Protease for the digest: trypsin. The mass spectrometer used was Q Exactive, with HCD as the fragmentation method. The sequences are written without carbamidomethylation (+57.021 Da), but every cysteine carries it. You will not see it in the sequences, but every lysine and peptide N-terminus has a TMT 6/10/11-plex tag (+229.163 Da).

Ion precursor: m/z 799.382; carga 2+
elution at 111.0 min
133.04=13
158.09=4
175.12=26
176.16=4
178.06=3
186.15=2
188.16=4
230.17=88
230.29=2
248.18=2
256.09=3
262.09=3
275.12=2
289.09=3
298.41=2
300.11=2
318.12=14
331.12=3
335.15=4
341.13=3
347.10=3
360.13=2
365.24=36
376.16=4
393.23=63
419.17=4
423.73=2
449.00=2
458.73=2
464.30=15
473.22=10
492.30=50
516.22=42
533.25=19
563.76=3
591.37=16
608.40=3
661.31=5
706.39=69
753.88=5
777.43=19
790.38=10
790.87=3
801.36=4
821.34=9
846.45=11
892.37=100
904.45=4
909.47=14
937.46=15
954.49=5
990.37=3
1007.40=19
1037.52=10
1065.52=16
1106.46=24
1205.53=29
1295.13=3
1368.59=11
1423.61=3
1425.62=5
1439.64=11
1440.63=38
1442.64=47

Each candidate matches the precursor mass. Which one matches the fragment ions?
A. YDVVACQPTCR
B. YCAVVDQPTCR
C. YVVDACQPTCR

Select C (YVVDACQPTCR). A count of matched b and y ions gives 12 for A, 8 for B and 16 for C.

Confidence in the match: 0.90
Peak annotations:
mz,ion
133.04,immonium C(cam)
158.09,y1-NH3
175.12,y1
230.17,intact tag
262.09,internal TC
289.09,internal CQ
318.12,y2-NH3
335.15,y2
347.10,internal DAC
360.13,internal ACQ
365.24,a1
393.23,b1
419.17,y3-NH3
464.30,a2
492.30,b2
516.22,y4-NH3
533.25,y4
591.37,b3
661.31,y5
706.39,b4
777.43,b5
790.38,p-H2O++
790.87,p-NH3++
821.34,y6
892.37,y7
909.47,a6
937.46,b6
990.37,y8-NH3
1007.40,y8
1037.52,a7
1065.52,b7
1106.46,y9
1205.53,y10